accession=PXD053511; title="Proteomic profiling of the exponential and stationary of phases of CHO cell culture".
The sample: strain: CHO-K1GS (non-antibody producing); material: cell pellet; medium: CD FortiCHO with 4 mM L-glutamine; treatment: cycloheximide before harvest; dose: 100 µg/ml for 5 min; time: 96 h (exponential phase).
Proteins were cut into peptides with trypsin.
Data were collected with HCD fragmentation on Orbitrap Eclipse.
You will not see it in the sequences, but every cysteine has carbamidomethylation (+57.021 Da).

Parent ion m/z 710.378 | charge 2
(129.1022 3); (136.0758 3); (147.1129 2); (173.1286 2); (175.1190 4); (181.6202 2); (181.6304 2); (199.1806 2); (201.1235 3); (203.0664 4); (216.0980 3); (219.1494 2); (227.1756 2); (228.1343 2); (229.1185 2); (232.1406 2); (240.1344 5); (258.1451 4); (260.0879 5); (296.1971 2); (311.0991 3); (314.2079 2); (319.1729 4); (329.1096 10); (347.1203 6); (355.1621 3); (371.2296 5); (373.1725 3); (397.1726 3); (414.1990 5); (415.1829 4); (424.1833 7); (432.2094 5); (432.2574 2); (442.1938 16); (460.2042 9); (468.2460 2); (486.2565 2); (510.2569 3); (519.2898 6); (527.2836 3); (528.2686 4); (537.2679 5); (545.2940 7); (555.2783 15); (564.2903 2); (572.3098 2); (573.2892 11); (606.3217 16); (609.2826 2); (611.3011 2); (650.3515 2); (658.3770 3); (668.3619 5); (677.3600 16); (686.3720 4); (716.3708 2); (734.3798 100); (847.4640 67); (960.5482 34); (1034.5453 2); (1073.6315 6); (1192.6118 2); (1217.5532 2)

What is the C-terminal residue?
Arginine, R.

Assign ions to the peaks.
173.13 = internal-SL-CO; 175.12 = y1; 199.18 = internal-LL-CO; 201.12 = internal-SL; 203.07 = b2; 216.10 = internal-GAS; 227.18 = internal-LL; 232.14 = y2; 240.13 = internal-GSL-H2O; 258.15 = internal-GSL; 260.09 = b3; 296.20 = internal-SLL-H2O; 314.21 = internal-SLL; 319.17 = y3; 329.11 = b4-H2O; 347.12 = b4; 371.23 = internal-GSLL; 373.17 = internal-DGSL; 432.21 = a5; 432.26 = y4; 442.19 = b5-H2O; 460.20 = b5; 519.29 = y5; 545.29 = a6; 555.28 = b6-H2O; 573.29 = b6; 606.32 = y6; 658.38 = a7; 668.36 = b7-H2O; 677.36 = y7; 686.37 = b7; 716.37 = y8-H2O; 734.38 = y8; 847.46 = y9; 960.55 = y10; 1073.63 = y11

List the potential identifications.
SDGSLLLGASSLSGR (confident, 99%)

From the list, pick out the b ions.
b2, b3, b4, b5, b6 and b7.

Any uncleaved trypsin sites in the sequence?
No, none.